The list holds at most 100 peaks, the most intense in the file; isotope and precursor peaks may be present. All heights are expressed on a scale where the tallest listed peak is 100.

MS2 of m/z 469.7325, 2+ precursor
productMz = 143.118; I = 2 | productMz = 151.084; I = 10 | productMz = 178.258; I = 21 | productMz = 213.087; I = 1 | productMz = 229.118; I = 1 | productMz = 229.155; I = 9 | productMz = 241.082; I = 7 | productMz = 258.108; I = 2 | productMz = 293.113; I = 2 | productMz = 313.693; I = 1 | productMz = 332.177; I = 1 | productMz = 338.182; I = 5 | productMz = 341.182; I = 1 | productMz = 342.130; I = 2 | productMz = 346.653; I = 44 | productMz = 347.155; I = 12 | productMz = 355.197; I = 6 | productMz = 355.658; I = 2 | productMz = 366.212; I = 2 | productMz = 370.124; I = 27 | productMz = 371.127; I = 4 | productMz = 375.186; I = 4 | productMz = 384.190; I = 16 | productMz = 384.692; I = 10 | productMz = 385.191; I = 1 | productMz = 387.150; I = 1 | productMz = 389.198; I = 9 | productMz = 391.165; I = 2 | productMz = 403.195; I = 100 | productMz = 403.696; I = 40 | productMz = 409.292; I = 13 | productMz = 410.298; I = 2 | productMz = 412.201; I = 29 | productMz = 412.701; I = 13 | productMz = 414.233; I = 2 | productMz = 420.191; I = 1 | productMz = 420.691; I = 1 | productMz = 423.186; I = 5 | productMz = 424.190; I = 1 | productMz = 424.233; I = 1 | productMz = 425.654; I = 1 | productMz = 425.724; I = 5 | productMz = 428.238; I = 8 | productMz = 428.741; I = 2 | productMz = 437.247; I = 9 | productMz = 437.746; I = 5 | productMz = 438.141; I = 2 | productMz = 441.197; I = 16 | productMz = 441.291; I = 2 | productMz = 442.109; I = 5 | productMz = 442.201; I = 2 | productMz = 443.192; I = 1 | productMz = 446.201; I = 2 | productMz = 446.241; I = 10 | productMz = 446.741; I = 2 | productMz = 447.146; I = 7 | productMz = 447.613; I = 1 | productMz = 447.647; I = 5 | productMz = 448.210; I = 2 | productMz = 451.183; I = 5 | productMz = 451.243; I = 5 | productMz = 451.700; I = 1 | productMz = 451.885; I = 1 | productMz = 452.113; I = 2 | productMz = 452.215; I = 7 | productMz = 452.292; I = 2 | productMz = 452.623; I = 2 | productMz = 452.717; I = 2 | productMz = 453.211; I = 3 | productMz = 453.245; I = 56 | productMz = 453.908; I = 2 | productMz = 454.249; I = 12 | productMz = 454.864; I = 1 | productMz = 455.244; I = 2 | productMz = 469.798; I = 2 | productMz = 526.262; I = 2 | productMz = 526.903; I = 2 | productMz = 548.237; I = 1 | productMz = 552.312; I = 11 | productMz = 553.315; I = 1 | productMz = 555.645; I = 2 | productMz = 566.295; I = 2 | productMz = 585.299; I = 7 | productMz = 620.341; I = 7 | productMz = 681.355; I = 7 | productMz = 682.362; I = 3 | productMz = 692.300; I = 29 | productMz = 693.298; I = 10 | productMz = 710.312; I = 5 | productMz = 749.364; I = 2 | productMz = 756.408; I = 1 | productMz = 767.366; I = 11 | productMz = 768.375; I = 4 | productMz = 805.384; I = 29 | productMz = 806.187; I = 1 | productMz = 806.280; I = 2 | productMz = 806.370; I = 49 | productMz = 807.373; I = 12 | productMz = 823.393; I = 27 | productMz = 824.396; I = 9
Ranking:
- QEEVSHIP, 0.99
Modifications: none
Formula: C40H63N11O15
Theoretical neutral mass: 937.4505 Da
Mass error: -0.1 ppm
Matched intensity: 68%
Source protein: HLA class II histocompatibility antigen gamma chain (CD74, P04233)
Protein positions: 214-221
Organism: Homo sapiens
Observed mass: 937.450 Da
Order not fixed by the main ion series: Q1-E2
Peak annotations: internal EV 229.118, y2 229.155, b2-NH3 241.082, b2 258.108, y6-H2O++ 332.177, internal SHI 338.182, y6++ 341.182, b6-H2O++ 346.653, b6-H2O++ isotope 347.155, b6++ 355.658, y3 366.212, b3-NH3 370.124, b3-NH3 isotope 371.127, b3 387.150, b7-H2O++ 403.195, b7-H2O++ isotope 403.696, b7++ 412.201, b7++ isotope 412.701, internal VSHI 437.247, internal EVSH 453.211, y4 453.245, y4 isotope 454.249, y5 552.312, y5 isotope 553.315, y6 681.355, y6 isotope 682.362, b6-H2O 692.300, b6-H2O isotope 693.298, b6 710.312, b7-H2O 805.384, b7-NH3 806.370, b7-NH3 isotope 807.373, b7 823.393, b7 isotope 824.396

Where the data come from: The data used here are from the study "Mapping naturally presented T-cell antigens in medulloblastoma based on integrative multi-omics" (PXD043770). Source species: Homo sapiens. Sample details: material: brain tumor tissue; clinical group: medulloblastoma; extract: HLA class I immunoprecipitation (W6/32). Which protease was used? None; the peptides were measured undigested. For these measurements the instrument was Orbitrap Fusion Lumos and fragmentation was done by CID.